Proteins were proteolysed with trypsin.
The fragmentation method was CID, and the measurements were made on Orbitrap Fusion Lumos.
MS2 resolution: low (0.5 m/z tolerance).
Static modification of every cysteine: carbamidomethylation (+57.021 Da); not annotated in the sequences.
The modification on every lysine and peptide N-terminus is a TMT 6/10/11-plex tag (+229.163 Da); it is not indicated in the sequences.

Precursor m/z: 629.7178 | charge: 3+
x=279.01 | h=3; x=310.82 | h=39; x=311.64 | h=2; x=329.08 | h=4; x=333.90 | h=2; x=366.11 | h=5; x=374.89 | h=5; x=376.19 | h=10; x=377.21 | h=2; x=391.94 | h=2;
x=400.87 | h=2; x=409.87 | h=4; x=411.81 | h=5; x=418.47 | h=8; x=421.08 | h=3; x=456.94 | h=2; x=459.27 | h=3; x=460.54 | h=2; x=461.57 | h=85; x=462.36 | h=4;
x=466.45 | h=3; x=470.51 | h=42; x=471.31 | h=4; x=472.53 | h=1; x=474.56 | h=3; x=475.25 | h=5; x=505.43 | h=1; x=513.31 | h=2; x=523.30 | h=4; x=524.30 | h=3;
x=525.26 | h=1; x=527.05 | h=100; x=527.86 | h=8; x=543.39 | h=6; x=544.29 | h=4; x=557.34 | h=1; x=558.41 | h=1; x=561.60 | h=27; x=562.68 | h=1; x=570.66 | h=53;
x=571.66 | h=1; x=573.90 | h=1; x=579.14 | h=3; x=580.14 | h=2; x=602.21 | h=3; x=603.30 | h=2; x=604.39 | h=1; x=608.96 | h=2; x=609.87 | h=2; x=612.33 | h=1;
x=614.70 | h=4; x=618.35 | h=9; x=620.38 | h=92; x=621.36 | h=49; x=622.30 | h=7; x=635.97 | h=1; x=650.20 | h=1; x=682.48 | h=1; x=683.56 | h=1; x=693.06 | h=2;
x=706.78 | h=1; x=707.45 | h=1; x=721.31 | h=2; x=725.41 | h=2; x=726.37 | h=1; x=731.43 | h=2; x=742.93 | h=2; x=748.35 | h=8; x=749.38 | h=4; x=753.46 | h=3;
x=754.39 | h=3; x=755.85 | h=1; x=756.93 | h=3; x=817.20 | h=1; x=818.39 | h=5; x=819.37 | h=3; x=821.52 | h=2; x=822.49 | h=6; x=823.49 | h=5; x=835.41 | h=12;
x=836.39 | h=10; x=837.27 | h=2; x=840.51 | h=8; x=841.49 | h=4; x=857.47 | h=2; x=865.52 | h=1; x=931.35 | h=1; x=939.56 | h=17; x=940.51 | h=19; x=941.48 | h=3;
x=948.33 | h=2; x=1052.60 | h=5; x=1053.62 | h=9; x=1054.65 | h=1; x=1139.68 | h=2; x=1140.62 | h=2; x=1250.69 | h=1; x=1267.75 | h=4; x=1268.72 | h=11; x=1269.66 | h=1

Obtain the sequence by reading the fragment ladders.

The precursor, m/z 629.7178 with charge state 3+, has neutral mass 1886.132 Da.

Series: y; read from: C-terminus; start: water plus a proton (19.018):
y1 376.19: +357.17 = K(+229.16)
y2 523.30: +147.11 = tentatively F, or M(+15.99)
y3 620.38: +97.08 = P
y4 748.35: +127.97 = Q
y5 835.41: +87.06 = S
Remainder from the last y ion to MH+: 1051.73 = a gap of unknown composition

Reading the b ions from the N-terminus, with a proton (1.007) as the start:
b? 543.39: +542.38 = a gap of unknown composition
b? 753.46: +210.07 = maybe L/I + P; order not shown
b? 840.51: +87.05 = S
b? 939.56: +99.05 = V
b? 1052.60: +113.04 = L/I
b? 1267.75: +215.15 = maybe N + T, or Q + S; order not shown
Taking water and the last b ion from MH+ leaves 601.38 = a gap of unknown composition

Sequence with mass gaps: [542.38][210.07]SVLSQP[147.11]K. Read L as L or I.

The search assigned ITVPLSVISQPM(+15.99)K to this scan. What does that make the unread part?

542.38: (+229.16)-ITV, 542.363 by calculation
210.07: PL, 210.137 by calculation
147.11: M(+15.99), 147.035 by calculation
Calculated mass 1886.132 Da; observed 1886.132 Da.

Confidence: 99%
Marked peaks:
- 376.19: y1
- 523.30: y2
- 620.38: y3
- 310.82: y3 2+
- 748.35: y4
- 835.41: y5
- 543.39: b3
- 753.46: b5
- 840.51: b6
- 939.56: b7
- 470.51: b7 2+
- 1052.60: b8
- 527.05: b8 2+
- 570.66: b9 2+
- 1267.75: b10
- 818.39: y5-NH3
- 822.49: b6-H2O
- 461.57: b7-H2O 2+
- 561.60: b9-H2O 2+
- 377.21: y1 M+1
- 621.36: y3 M+1
- 749.38: y4 M+1
- 819.37: y5-NH3 M+1
- 841.49: b6 M+1